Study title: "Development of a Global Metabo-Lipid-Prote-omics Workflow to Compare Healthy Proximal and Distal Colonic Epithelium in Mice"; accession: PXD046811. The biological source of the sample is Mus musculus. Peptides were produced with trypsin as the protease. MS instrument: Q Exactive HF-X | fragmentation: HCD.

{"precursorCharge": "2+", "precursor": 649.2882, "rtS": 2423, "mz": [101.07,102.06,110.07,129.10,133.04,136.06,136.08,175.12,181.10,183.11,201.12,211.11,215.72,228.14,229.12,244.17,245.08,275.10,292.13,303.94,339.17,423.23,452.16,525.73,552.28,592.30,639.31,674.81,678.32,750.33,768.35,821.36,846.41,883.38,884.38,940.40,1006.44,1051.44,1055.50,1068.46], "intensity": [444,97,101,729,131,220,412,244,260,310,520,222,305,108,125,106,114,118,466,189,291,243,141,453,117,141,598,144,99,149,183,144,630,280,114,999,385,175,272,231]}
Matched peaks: {"immonium Q": 101.07, "y1-H2O": 129.10, "immonium C(cam)": 133.04, "immonium Y": 136.08, "b2-NH3": 275.10, "b2": 292.13, "b3": 452.16, "y6": 678.32, "y8": 846.41, "y9": 1006.44}
Peptide call: YQC[Carbamidomethyl]PAGC[Carbamidomethyl]LSNK (prob. 90%)
Matched intensity: 32%; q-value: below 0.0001; Taxon: Mus musculus; Precursor neutral mass: 1296.562 Da